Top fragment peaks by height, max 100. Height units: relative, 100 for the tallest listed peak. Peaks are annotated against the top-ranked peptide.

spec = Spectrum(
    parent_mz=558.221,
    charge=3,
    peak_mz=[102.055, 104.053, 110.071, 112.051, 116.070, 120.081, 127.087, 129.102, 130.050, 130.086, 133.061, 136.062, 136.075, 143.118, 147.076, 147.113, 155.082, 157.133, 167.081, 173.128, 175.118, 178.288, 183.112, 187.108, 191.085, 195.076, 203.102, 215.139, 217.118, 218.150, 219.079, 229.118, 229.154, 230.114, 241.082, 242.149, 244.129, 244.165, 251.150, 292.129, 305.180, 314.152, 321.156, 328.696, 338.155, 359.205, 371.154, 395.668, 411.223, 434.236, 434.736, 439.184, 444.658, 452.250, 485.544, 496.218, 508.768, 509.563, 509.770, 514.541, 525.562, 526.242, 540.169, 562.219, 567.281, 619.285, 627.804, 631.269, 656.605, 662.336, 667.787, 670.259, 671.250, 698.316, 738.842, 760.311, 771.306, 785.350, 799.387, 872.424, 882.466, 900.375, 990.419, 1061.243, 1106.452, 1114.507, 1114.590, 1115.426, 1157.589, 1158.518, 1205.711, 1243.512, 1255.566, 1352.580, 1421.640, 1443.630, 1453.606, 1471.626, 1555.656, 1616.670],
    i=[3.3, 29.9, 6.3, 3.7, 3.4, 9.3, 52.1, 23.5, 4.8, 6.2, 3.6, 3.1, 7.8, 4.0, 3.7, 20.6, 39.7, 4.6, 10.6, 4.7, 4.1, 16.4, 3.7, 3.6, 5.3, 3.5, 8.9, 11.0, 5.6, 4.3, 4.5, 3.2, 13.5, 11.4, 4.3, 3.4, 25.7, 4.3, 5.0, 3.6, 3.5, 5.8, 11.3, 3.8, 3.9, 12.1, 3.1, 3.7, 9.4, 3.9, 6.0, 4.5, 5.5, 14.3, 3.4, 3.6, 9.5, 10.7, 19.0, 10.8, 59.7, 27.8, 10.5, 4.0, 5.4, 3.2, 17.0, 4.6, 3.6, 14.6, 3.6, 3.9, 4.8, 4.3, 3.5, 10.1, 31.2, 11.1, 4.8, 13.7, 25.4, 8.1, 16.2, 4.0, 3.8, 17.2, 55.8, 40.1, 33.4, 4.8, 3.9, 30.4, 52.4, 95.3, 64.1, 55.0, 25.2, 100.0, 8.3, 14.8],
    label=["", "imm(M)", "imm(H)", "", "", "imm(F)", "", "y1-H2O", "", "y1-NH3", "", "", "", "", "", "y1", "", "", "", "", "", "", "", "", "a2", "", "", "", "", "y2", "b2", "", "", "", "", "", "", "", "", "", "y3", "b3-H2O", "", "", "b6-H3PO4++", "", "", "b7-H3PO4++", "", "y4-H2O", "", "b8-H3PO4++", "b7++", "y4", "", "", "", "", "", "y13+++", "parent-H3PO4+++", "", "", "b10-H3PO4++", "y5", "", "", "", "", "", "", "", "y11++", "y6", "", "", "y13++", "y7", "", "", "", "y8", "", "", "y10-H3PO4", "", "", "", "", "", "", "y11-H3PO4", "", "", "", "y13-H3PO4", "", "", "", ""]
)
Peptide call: MSLHS(ph)HDSMDFSAK
Match probability: 0.95
Modifications: phosphorylation on S5
Formula: C66H102N19O26PS2
Explained intensity: 27%
Bonds covered: 11 of 13
Neutral mass: 1671.641 Da
Order not fixed by the main ion series: H4-H6

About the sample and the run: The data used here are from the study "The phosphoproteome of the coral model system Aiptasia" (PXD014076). The sample comes from Exaiptasia diaphana. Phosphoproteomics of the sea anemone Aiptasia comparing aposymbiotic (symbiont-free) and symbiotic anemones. Sample conditions: material: whole anemones; extract: TiO2 phosphopeptide enrichment after high pH fractionation. Digest: trypsin. Fragment m/z values are singly charged equivalents where a charge could be assigned, and as recorded otherwise.